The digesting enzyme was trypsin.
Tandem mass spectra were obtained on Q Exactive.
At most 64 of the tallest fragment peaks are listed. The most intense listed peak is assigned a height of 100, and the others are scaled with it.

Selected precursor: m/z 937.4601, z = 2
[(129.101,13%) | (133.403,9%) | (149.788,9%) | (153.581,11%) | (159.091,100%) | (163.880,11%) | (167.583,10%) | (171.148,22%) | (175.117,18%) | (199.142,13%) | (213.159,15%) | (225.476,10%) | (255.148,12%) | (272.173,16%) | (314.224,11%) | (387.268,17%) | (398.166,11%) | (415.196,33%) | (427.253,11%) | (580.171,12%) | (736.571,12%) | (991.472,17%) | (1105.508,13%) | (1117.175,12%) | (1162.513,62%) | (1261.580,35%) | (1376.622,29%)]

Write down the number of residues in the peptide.
Its length is 16 residues.

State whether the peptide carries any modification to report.
Affirmative: carbamidomethylation on C9.

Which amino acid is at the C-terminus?
R = arginine.

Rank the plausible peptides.
VVWLDVGNC[+57.0215]SNQDLVR - 99%

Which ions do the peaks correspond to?
y1 175.117 | y3 387.268 | y8 991.472 | y9 1105.508 | y10 1162.513 | y11 1261.580 | y12 1376.622 | b2 199.142 | a2 171.148 | int. LV 213.159 | int. WLD 415.196 | immonium W 159.091